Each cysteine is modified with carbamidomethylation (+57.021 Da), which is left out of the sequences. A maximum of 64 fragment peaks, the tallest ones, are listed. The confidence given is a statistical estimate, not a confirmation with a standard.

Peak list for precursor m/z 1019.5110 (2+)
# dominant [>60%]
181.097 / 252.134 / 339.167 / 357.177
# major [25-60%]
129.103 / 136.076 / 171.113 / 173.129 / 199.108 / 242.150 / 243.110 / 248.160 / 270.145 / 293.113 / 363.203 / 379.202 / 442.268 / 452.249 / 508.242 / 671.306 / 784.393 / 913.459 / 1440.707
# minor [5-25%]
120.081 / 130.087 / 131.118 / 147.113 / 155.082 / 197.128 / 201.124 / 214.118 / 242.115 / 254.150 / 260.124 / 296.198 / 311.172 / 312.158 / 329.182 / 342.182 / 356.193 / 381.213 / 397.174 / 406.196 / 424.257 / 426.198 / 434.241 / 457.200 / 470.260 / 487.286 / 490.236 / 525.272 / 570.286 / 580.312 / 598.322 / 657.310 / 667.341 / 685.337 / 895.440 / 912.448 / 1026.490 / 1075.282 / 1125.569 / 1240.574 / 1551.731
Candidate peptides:
1) PTASLQSLDVNQLYEMTK: 99%
Mods: none
Calculated mass: 2037.0089 Da
Explained intensity: 81%
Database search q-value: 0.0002
Protein: PTS-dependent dihydroxyacetone kinase, ADP-binding subunit (dhaL, B4EW91)
Protein positions: 94-111
Precursor neutral mass: 2037.007 Da
Order taken from the database: P1-T2, S7-L8
Fragment ions:
129.103 → y1-H2O+
130.087 → y1-NH3+
136.076 → imm. Y
147.113 → y1+
171.113 → a2+
173.129 → int. SL-CO
181.097 → b2-H2O+
199.108 → b2+
201.124 → int. SL
214.118 → int. VN
242.115 → int. TAS-H2O
242.150 → a3+
243.110 → int. NQ
248.160 → y2+
252.134 → b3-H2O+
260.124 → int. TAS
270.145 → b3+
293.113 → int. YE
329.182 → a4+
339.167 → b4-H2O+
356.193 → int. NQL
357.177 → b4+
379.202 → y3+
406.196 → int. LYE
442.268 → a5+
452.249 → b5-H2O+
470.260 → b5+
490.236 → y4-H2O+
508.242 → y4+
580.312 → b6-H2O+
598.322 → b6+
667.341 → b7-H2O+
671.306 → y5+
784.393 → y6+
895.440 → b9-H2O+
912.448 → y7+
913.459 → b9+
1026.490 → y8+
1125.569 → y9+
1240.574 → y10+
1440.707 → y12+
1551.731 → y13-NH3+

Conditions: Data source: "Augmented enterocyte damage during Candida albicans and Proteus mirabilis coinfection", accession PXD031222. The study's record names Candida albicans and Proteus mirabilis HI4320. Recorded for this sample: strain: HI4320; medium: KBM cell culture medium; treatment: none (unconditioned medium); time: 5 h. Digestion: trypsin. Instrument = Q Exactive HF.